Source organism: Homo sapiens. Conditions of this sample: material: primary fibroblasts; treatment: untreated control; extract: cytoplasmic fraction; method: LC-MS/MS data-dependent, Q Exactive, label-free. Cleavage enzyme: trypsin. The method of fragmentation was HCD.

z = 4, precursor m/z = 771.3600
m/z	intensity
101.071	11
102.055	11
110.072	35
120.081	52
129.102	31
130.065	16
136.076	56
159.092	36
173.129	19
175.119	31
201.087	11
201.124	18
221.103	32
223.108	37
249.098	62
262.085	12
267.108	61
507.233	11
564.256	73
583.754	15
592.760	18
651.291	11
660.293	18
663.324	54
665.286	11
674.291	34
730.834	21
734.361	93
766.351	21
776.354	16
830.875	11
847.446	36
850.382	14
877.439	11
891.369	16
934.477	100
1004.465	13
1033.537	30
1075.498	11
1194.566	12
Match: EHPDRFIEC(cam)YIAEQNM(ox)VSIAVGC(cam)ATR
Assignment confidence: near certain, 99%
Elemental formula: C130H204N38O43S3 | Theoretical neutral mass: 3081.4107 Da | Precursor mass error: +0.1 ppm | Intensity explained: 77% | Backbone bonds with an ion: 14 of 25 | From protein: Transketolase (TKT, P29401) | Residues: 354-379 | Species: Homo sapiens | Measured neutral mass: 3081.411 Da | Order not shown by the fragments: E1-H2, P3-C9, Q14-M16, C23-T25
Assigned peaks: {"imm Q": 101.07, "a1+": 102.06, "imm H": 110.07, "imm F": 120.08, "imm Y": 136.08, "internal SI-CO": 173.13, "y1+": 175.12, "internal AE": 201.09, "internal SI": 201.12, "b2-H2O+": 249.10, "internal NM(ox)": 262.09, "b2+": 267.11, "y4+": 507.23, "y5+": 564.26, "b9-H2O++": 583.75, "b9++": 592.76, "y6+": 663.32, "b10-H2O++": 665.29, "b10++": 674.29, "b11++": 730.83, "y7+": 734.36, "b12++": 766.35, "b13++": 830.88, "y8+": 847.45, "y9+": 934.48, "y10+": 1033.54}